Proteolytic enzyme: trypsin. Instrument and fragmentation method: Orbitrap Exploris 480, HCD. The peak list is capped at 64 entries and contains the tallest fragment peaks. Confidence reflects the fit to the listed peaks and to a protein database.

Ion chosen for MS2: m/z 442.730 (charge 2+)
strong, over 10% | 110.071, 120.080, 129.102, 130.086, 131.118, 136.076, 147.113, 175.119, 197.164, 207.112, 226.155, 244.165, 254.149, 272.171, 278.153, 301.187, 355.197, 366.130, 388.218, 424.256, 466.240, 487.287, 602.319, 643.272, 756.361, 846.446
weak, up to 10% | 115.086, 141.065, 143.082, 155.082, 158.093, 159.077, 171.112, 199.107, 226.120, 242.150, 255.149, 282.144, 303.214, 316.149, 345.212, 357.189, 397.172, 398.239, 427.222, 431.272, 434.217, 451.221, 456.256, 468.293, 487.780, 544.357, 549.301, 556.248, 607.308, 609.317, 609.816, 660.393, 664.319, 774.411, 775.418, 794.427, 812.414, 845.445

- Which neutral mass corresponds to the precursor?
  First m/z − 1.00728, then × 2: 883.445 Da.

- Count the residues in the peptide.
  A total of 7 residues.

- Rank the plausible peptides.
    KISDYMK - 0.99

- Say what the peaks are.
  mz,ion
129.102,y1-H2O
130.086,y1-NH3
136.076,imm. Y
147.113,y1
278.153,y2
316.149,int ISD
366.130,int SDY
427.222,b4-NH3
434.217,precursor-NH3(2+)
556.248,y4
607.308,b5
643.272,y5
756.361,y6
Likely interfering peptide: LQAAYAGDKADDIQKR [z=4] - y1 175.119, b2 242.150, y2 303.214, y3 431.272, y4 544.357, y6 774.411, y7 845.445